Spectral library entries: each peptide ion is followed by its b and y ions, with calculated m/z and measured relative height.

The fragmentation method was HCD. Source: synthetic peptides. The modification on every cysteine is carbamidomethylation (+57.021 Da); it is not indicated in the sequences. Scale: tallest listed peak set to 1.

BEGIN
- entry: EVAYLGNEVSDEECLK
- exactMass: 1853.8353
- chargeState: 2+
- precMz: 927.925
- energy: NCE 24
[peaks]
147.11 0.06 y1
229.12 0.12 b2
260.20 0.04 y2
300.16 0.31 b3
420.23 0.11 y3
463.22 0.32 b4
549.27 0.09 y4
576.30 0.22 b5
633.32 0.06 b6
678.31 0.08 y5
696.82 0.13 y12²⁺
747.37 0.05 b7
778.35 0.31 y13²⁺
793.34 0.11 y6
813.87 0.23 y14²⁺
863.40 0.01 y15²⁺
876.41 0.12 b8
880.37 0.54 y7
975.48 0.09 b9
979.44 0.36 y8
1108.48 0.19 y9
1222.53 0.23 y10
1279.55 1.00 y11
1306.58 0.01 b12
1392.63 0.38 y12
1555.69 0.06 y13
1626.73 0.03 y14
END

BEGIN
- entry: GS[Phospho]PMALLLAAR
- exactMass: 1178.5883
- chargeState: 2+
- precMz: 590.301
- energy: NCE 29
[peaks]
175.12 0.10 y1
225.03 0.02 b2
246.16 0.09 y2
317.19 0.24 y3
430.28 0.45 y4
453.12 0.03 b4
478.29 0.35 y9²⁺
543.36 0.79 y5
656.45 0.78 y6
727.48 1.00 y7
858.52 0.76 y8
955.58 0.07 y9
END

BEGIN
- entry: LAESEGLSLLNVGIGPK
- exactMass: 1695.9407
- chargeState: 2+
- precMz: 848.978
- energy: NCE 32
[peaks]
147.11 0.02 y1
185.13 0.61 b2
244.17 0.11 y2
301.19 0.57 y3
314.17 0.22 b3
401.20 0.10 b4
414.27 0.14 y4
471.29 0.61 y5
530.25 0.04 b5
570.36 0.23 y6
584.36 0.02 y12²⁺
587.27 0.10 b6
684.40 0.48 y7
700.35 0.05 b7
787.38 0.03 b8
797.49 0.56 y8
900.47 0.02 b9
910.57 0.36 y9
997.60 1.00 y10
1110.69 0.19 y11
1167.71 0.56 y12
1296.75 0.15 y13
1383.78 0.20 y14
1512.83 0.05 y15
END

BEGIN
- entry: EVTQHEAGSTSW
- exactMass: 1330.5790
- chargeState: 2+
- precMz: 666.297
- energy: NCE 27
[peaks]
205.10 0.98 y1
229.12 0.11 b2
292.13 1.00 y2
330.17 0.01 b3
393.18 0.09 y3
470.21 0.02 b9²⁺
480.21 0.02 y4
520.74 0.03 b10²⁺
537.23 0.10 y5
552.24 0.03 y10²⁺
564.25 0.02 b11²⁺
595.28 0.09 b5
608.27 0.03 y6
724.33 0.18 b6
737.31 0.01 y7
795.36 0.26 b7
852.38 0.19 b8
874.37 0.04 y8
939.42 0.25 b9
1002.43 0.02 y9
1040.46 0.20 b10
1103.48 0.20 y10
1127.50 0.33 b11
END

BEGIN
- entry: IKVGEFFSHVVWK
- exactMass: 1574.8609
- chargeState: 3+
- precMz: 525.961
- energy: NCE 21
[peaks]
147.11 0.03 y1
242.19 0.19 b2
333.19 0.03 y2
341.25 0.04 b3
378.21 0.01 y6²⁺
432.26 0.03 y3
523.28 0.02 b9²⁺
525.28 0.14 y8²⁺
531.33 0.03 y4
572.81 0.03 b10²⁺
589.80 0.02 y9²⁺
618.31 0.23 y10²⁺
622.35 0.03 b11²⁺
667.85 1.00 y11²⁺
715.39 0.03 b12²⁺
731.90 0.14 y12²⁺
755.42 0.03 y6
902.49 0.01 y7
END